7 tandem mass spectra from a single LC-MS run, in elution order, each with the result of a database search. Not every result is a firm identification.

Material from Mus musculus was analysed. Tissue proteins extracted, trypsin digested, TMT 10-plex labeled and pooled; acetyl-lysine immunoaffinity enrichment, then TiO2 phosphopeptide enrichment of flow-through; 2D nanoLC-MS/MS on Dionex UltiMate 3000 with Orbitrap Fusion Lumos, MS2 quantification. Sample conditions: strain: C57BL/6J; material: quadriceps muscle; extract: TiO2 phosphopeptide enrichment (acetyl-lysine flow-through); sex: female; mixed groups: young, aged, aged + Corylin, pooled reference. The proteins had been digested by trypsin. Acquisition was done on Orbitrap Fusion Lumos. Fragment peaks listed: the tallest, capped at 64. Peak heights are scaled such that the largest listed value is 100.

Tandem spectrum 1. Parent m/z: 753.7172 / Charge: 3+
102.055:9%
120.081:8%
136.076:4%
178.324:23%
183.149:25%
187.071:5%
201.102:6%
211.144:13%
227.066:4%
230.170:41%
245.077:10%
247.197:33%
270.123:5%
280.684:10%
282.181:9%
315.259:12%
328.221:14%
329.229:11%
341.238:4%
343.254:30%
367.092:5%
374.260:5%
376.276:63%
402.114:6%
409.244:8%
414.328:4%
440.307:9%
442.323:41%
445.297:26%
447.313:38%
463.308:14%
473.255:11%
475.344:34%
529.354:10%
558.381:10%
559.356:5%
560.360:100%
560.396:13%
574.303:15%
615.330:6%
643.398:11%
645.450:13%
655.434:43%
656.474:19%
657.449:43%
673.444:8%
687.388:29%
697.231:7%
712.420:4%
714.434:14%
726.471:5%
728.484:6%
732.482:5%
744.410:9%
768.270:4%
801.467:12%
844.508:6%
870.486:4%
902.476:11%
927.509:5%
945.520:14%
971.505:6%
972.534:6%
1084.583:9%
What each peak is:
102.055	E immonium
230.170	tag ion
280.684	y3++
328.221	y4-H2O++
376.276	y1
445.297	y2-H2O
463.308	y2
473.255	b2
560.360	y3
574.303	b3
655.434	y4-H2O
673.444	y4
687.388	b4
744.410	b5
902.476	b7
Proposed peptide: [TMT6plex]-NETLGGTC[Methylthio]LNVGC[Methylthio]IPSK[TMT6plex] with an M+3 precursor
Match probability: 95%
Also possible: nothing close
Share of listed intensity explained: 41%
From protein: Dihydrolipoyl dehydrogenase, mitochondrial (Dld, O08749)
Neutral mass: 2258.130 Da (M+3 peak)
Stretches of unproven order: N1-E2, G6-T7, C8-C13

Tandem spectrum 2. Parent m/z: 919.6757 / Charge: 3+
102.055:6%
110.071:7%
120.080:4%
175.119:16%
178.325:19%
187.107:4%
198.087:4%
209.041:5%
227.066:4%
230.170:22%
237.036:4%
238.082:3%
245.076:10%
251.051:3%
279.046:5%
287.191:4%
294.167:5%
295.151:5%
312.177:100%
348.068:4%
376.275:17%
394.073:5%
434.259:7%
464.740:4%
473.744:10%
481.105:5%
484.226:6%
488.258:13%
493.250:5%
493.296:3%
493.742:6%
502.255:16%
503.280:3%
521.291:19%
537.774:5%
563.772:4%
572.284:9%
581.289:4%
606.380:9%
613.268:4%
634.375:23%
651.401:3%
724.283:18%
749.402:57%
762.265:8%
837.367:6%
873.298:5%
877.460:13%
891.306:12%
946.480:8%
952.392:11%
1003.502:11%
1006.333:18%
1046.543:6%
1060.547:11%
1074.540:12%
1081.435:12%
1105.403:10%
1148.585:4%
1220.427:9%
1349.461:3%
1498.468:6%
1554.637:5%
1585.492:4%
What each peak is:
102.055	E immonium
110.071	H immonium
120.080	F immonium
175.119	y1
227.066	int. ED-H2O
230.170	tag ion
245.076	int. ED
251.051	int. C[Methylthio]E-CO
279.046	int. C[Methylthio]E
287.191	b1
294.167	y2-H2O
295.151	y2-NH3
312.177	y2
394.073	int. C[Methylthio]ED
434.259	b2
484.226	y4
493.296	a3
503.280	b3-H2O
521.291	b3
606.380	a4
613.268	y5
634.375	b4
749.402	b5
762.265	y6
873.298	y7-H2O
877.460	b6
891.306	y7
946.480	b7-H2O
1003.502	b8-H2O
1006.333	y8
1074.540	b9-H2O
1105.403	y9
1220.427	y10
1349.461	y11
1498.468	y12
1554.637	b13-H3PO4
Proposed peptide: [TMT6plex]-GFSLDQSGAS[Phospho]C[Methylthio]EDVDEC[Methylthio]EGN[Deamidated]HR
Match probability: 90%
Also possible: nothing close
Share of listed intensity explained: 68%
From protein: Fibrillin-1 (Fbn1, Q61554)
Neutral mass: 2756.005 Da
Stretches of unproven order: S7-S10, G19-N20

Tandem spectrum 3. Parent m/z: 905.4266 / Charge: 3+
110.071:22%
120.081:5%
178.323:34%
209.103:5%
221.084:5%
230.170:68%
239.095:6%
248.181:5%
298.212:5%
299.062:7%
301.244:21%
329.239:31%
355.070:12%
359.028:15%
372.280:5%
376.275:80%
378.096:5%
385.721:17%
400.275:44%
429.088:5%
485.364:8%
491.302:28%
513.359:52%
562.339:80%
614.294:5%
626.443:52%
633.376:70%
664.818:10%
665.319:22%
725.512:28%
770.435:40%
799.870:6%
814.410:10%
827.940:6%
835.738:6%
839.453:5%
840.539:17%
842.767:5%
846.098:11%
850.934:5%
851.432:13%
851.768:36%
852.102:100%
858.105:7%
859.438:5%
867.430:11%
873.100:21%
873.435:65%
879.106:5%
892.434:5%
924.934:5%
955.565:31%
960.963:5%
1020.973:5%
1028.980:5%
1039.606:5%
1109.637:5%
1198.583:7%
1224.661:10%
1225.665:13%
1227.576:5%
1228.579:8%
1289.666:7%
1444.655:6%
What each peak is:
110.071	H immonium
209.103	int. HA
230.170	tag ion
298.212	int. AIL
301.244	a1
329.239	b1
372.280	a2
376.275	y1
385.721	y5++
400.275	b2
485.364	a3
491.302	y2
513.359	b3
562.339	y3
626.443	b4
633.376	y4
725.512	b5
770.435	y5
840.539	b6
955.565	b7
Proposed peptide: [TMT6plex]-VAILVDDMADTC[Methylthio]GTIC[Methylthio]HAADK[TMT6plex] with an M+2 precursor
Match probability: 90%
Also possible: nothing close
Share of listed intensity explained: 56%
Neutral mass: 2713.258 Da (M+2 peak)
Stretches of unproven order: M8-C16

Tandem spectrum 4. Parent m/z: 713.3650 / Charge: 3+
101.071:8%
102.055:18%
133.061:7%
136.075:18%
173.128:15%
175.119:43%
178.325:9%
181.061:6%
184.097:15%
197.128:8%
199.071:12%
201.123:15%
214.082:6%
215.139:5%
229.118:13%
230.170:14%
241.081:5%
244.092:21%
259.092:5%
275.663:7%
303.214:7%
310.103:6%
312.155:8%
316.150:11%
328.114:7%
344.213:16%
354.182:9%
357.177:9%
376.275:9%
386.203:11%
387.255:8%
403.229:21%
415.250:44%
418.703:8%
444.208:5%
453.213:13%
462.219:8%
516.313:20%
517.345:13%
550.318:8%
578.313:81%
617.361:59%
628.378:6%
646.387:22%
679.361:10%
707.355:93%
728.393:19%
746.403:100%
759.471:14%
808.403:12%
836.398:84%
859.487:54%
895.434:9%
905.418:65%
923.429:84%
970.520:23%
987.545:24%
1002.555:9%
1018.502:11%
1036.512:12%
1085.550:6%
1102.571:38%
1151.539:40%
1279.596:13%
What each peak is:
101.071	Q immonium
102.055	E immonium
136.075	Y immonium
173.128	int. SL-CO
175.119	y1
197.128	int. TL-H2O
201.123	int. SL
215.139	int. TL
229.118	int. LD
230.170	tag ion
241.081	int. EE-H2O
244.092	int. DQ
259.092	int. EE
316.150	int. SLD
344.213	b1
357.177	int. LDQ
386.203	y2-NH3
387.255	a2
403.229	y2
415.250	b2
444.208	int. SLDQ
516.313	y3
550.318	a3
578.313	b3
617.361	y4
679.361	a4
707.355	b4
728.393	y5-H2O
746.403	y5
808.403	a5
836.398	b5
859.487	y6
895.434	a6
905.418	b6-H2O
923.429	b6
970.520	y7-NH3
987.545	y7
1018.502	b7-H2O
1036.512	b7
1085.550	y8-NH3
1102.571	y8
1151.539	b8
1279.596	b9
Proposed peptide: [TMT6plex]-NAYEESLDQLETLK[Succinyl]R
Match probability: 90%
Also possible: nothing close
Share of listed intensity explained: 85%
Neutral mass: 2137.073 Da
Stretches of unproven order: none

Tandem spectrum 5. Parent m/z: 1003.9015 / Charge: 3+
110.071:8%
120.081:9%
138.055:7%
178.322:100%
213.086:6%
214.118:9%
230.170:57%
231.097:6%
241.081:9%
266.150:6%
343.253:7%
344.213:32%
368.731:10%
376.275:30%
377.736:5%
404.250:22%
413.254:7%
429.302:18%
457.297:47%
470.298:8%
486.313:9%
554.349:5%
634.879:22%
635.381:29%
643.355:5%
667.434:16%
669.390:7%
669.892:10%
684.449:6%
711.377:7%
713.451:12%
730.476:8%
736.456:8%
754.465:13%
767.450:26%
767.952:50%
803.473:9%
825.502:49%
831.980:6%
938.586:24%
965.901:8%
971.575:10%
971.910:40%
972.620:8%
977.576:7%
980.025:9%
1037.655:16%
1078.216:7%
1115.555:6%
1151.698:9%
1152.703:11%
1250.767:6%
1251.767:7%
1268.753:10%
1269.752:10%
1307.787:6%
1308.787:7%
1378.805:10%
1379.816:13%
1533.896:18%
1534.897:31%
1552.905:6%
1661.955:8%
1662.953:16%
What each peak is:
214.118	int. VN
230.170	tag ion
344.213	b1
376.275	y1
429.302	a2
457.297	b2
486.313	y7++
554.349	b3
634.879	y10++
635.381	y10++ M+1
667.434	b4
669.390	y11-H3PO4++
669.892	y11-H3PO4++ M+1
713.451	y4-NH3
730.476	y4
736.456	b5-H2O
754.465	b5
767.450	y13-H3PO4++
825.502	b6
938.586	b7
1037.655	b8
1151.698	b9
1152.703	b9 M+1
1250.767	b10
1251.767	b10 M+1
1268.753	y10
1269.752	y10 M+1
1307.787	b11
1308.787	b11 M+1
1533.896	y13-H3PO4
1534.897	y13-H3PO4 M+1
1661.955	y15-H3PO4
Proposed peptide: [TMT6plex]-NLPISALVNVGAPVS[Phospho]PAQ[Deamidated]AGLPTRK[TMT6plex]
Match probability: 90%
Also possible: nothing close
Share of listed intensity explained: 57%
From protein: Nascent polypeptide-associated complex subunit alpha, muscle-specific form (Naca, P70670)
Neutral mass: 3008.683 Da
Stretches of unproven order: A12-S15, P16-Q18, A19-L21, P22-R24

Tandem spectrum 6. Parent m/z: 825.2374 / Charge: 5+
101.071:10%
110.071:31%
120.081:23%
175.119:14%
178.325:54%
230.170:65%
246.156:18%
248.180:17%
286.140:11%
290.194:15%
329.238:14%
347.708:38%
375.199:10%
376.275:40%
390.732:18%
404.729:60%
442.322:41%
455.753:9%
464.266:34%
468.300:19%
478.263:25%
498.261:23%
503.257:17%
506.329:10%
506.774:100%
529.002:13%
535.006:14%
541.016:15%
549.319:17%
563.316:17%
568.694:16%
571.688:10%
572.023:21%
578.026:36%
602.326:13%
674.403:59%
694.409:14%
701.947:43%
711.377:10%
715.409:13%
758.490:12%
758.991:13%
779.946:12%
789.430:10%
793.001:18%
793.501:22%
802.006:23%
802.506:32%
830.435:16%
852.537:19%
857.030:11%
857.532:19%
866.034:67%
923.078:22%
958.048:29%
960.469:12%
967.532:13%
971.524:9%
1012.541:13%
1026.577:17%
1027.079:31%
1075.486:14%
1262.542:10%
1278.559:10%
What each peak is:
101.071	Q immonium
110.071	H immonium
120.081	F immonium
230.170	tag ion
286.140	int. VEG
290.194	b3++
329.238	b1
347.708	b4++
376.275	y1
404.729	b5++
442.322	b2
478.263	b6++
498.261	b7-NH3++
506.774	b7++
563.316	b8++
674.403	y5
694.409	b4
789.430	y6
1012.541	b7
Proposed peptide: [TMT6plex]-VIHDNFGIVEGLM[Oxidation]TTVHAITATQK[TMT6plex]T[Phospho]VDGPSGK[TMT6plex] with an M+2 precursor
Match probability: 25%
Also possible: [TMT6plex]-VIHDNFGIVEGLM[Oxidation]T[Phospho]TVHAITATQK[TMT6plex]TVDGPSGK[TMT6plex] with an M+2 precursor, 20%; [TMT6plex]-VIHDNFGIVEGLM[Oxidation]TT[Phospho]VHAITATQK[TMT6plex]TVDGPSGK[TMT6plex] with an M+2 precursor, 20%; [TMT6plex]-VIHDNFGIVEGLM[Oxidation]TTVHAIT[Phospho]ATQK[TMT6plex]TVDGPSGK[TMT6plex] with an M+2 precursor, 10%
The doubt is over which residue is modified.
Neutral mass: 4121.151 Da (M+2 peak)

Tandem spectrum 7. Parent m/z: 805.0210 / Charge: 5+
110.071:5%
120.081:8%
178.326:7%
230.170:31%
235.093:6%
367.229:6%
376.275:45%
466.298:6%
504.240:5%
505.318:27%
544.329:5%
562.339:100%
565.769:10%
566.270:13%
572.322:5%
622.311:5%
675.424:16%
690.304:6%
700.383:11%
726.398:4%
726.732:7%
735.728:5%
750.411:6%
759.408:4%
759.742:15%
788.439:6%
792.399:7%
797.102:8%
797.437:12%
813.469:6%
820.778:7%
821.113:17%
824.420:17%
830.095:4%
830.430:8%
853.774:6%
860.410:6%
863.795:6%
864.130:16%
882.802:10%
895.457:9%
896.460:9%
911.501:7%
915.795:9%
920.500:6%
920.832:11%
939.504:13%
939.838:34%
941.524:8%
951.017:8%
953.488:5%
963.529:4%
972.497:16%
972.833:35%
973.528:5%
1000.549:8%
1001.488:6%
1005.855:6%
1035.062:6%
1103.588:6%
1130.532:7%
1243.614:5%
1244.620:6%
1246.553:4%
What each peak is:
110.071	H immonium
120.081	F immonium
230.170	tag ion
367.229	b1
376.275	y1
466.298	b2
505.318	y2
544.329	y3-H2O
562.339	y3
565.769	b8++
566.270	b8++ M+1
622.311	b9++
675.424	y4
824.420	y5
895.457	y6
896.460	y6 M+1
1001.488	b7
1130.532	b8
1243.614	b9
1244.620	b9 M+1
Proposed peptide: [TMT6plex]-HVFGESDELIGQK[TMT6plex]VS[Phospho]HALAEGLGVIAC[Methylthio]IGEK[TMT6plex] with an M+1 precursor
Match probability: 75%
Also possible: [TMT6plex]-HVFGESDELIGQ[Deamidated]K[TMT6plex]VS[Phospho]HALAEGLGVIAC[Methylthio]IGEK[TMT6plex], 15%
The 1 Da shift has two readings: isotope or deamidation.
From protein: Triosephosphate isomerase (Tpi1, P17751)
Neutral mass: 4020.069 Da (M+1 peak)